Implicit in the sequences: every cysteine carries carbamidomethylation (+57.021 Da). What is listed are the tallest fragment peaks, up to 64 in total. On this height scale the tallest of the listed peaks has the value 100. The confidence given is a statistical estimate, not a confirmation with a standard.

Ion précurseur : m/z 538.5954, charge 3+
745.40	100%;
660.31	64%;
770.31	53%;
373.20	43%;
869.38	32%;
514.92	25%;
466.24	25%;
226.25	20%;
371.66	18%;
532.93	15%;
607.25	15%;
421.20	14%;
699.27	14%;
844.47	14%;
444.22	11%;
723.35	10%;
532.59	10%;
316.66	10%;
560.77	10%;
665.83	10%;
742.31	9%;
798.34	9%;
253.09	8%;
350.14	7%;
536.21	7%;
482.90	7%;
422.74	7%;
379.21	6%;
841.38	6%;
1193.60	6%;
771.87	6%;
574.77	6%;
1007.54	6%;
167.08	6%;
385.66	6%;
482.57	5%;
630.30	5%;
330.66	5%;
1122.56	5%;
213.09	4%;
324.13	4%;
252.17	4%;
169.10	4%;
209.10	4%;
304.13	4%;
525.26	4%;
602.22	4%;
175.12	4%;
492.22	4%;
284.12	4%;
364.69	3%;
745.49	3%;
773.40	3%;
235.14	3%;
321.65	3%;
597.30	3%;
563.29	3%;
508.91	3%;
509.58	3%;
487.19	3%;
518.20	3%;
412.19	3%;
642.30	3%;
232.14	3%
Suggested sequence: APDHADYVIS(-18.01)PSFGR
Estimated confidence: good
Modifications: dehydration on S10; Formula: C73H104N20O22; Precursor error: +0.6 ppm; Backbone bonds with an ion: 14 of 14; Source protein: Probable alkaline/neutral invertase B (INVB, Q9SW48); Order not fixed by the main ion series: none
Explained peaks: 175.12: y1; 232.14: y2; 379.21: y3; 466.24: y4; 563.29: y5; 316.66: y6(2+); 745.40: y7; 373.20: y7(2+); 844.47: y8; 422.74: y8(2+); 1007.54: y9; 1122.56: y10; 1193.60: y11; 597.30: y11(2+); 665.83: y12(2+); 444.22: y12(3+); 723.35: y13(2+); 482.57: y13(3+); 771.87: y14(2+); 514.92: y14(3+); 169.10: b2; 284.12: b3; 492.22: b5; 607.25: b6; 304.13: b6(2+); 770.31: b7; 385.66: b7(2+); 869.38: b8; 574.77: b11(2+); 364.69: y7-17(2+); 742.31: a7; 841.38: a8; 532.59: precursor-18(3+); 167.08: internal-S(-18.01)P; 209.10: internal-HA; 213.09: internal-PD; 253.09: internal-DH; 324.13: internal-DHA; 487.19: internal-HADY; 536.21: internal-PDHAD; 699.27: internal-PDHADY; 482.90: y13(3+) isotope; 532.93: precursor-18(3+) isotope

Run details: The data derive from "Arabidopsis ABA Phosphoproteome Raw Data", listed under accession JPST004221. The sample was sourced from Arabidopsis thaliana. The study tracks how the Arabidopsis phosphoproteome responds to abscisic acid over time in shoots and roots. Two-week-old wild-type Col-0 seedlings were treated with 50 µM ABA for 0, 15, 30 and 90 min, with three independent biological replicates per condition. Recorded for this sample: strain: Col-0; genotype: wild type; material: root; treatment: abscisic acid (ABA); dose: 50 µM; time: 0 min; extract: phosphopeptide enrichment (HAMMOC). Enzymatic digestion was performed using trypsin. Spectra were recorded on Q Exactive using HCD fragmentation.